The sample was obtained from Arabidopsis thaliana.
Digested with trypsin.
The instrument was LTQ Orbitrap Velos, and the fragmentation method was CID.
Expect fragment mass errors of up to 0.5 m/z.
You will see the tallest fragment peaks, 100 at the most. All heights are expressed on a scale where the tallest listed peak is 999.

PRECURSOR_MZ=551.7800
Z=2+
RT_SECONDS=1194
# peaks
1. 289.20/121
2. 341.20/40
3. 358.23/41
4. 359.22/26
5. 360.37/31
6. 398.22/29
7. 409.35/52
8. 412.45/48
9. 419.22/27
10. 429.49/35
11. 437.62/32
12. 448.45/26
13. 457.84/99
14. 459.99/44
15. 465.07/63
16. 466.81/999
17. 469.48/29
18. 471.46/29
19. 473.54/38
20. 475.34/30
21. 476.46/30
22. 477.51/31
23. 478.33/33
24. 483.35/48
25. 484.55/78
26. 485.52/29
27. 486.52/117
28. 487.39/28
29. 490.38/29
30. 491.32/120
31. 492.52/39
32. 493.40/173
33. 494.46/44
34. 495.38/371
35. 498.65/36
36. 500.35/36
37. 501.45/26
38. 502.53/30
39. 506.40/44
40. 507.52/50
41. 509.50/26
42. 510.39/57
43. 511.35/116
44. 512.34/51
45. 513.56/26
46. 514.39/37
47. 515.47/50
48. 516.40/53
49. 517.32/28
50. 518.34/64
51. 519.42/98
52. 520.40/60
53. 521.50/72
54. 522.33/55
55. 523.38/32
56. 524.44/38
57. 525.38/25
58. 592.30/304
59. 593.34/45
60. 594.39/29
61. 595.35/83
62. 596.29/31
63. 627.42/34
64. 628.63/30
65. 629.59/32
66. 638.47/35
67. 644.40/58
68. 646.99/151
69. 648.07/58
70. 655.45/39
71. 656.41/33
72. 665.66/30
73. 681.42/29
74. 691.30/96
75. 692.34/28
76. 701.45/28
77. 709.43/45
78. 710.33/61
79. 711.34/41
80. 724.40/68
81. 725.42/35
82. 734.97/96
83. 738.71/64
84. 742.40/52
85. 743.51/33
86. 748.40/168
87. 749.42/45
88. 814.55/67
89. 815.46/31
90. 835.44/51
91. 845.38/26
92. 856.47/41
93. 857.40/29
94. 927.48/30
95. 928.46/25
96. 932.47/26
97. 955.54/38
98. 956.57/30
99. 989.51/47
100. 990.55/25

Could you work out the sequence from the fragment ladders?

The neutral mass calculated from the precursor m/z 551.7800 and charge 2+ is 1101.545 Da.

y ladder as read from the C-terminus, with water plus a proton (19.018) as the base:
y2 289.20: +270.18 = a mass that would fit N + R
y4 491.32: +202.12 = a mass that would fit A + M, or D + S, or T + T
y5 592.30: +100.98 = T
y6 691.30: +99.00 = V
y7 748.40: +57.10 = G
y8 835.44: +87.04 = S
y9 932.47: +97.03 = P
y10 989.51: +57.04 = G
From the end of the y ladder to the whole peptide (MH+): 113.04 = L/I

Together the steps give LGPSGVT(202.12 Da)(270.18 Da), with each open stretch written as its mass. Each L may be isoleucine.

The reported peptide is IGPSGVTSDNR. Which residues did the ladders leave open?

202.12 Da is SD, whose residues add up to 202.059.
270.18 Da is NR, whose residues add up to 270.144.
The whole peptide comes to 1101.541 Da, against 1101.545 measured.

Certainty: 99%
Ion assignments: 289.20 (y2), 457.84 (y9-18^2), 466.81 (y9^2), 491.32 (y4), 493.40 (b6-18), 494.46 (b6-18 13C), 495.38 (y10^2), 511.35 (b6), 512.34 (b6 13C), 592.30 (y5), 593.34 (y5 13C), 595.35 (b7-17), 596.29 (b7-17 13C), 681.42 (b8-18), 691.30 (y6), 692.34 (y6 13C), 748.40 (y7), 749.42 (y7 13C), 835.44 (y8), 932.47 (y9), 989.51 (y10), 990.55 (y10 13C)